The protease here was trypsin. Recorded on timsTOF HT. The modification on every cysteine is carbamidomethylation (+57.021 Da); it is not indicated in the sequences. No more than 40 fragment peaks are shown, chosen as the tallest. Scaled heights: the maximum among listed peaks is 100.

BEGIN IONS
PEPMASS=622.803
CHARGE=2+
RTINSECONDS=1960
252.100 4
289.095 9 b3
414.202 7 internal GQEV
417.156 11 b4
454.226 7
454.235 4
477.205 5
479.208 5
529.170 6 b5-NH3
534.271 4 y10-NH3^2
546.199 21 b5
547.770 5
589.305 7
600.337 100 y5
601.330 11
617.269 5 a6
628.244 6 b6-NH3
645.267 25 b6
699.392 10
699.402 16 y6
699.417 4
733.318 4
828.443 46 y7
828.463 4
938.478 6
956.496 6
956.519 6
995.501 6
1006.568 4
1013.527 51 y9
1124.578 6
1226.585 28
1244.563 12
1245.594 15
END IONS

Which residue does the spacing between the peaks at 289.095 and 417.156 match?
The peaks are 128.061 apart, matching glutamine (Q) with residue mass 128.059.

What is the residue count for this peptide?
Number of residues: 11.

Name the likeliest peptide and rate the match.
CAGQEVPQEVK
Assignment confidence: 99%

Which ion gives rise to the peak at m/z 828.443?
The m/z 828.443 peak is y7, meaning the last 7 residues (EVPQEVK), charge 1+.

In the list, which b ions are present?
b3, b4, b5 and b6.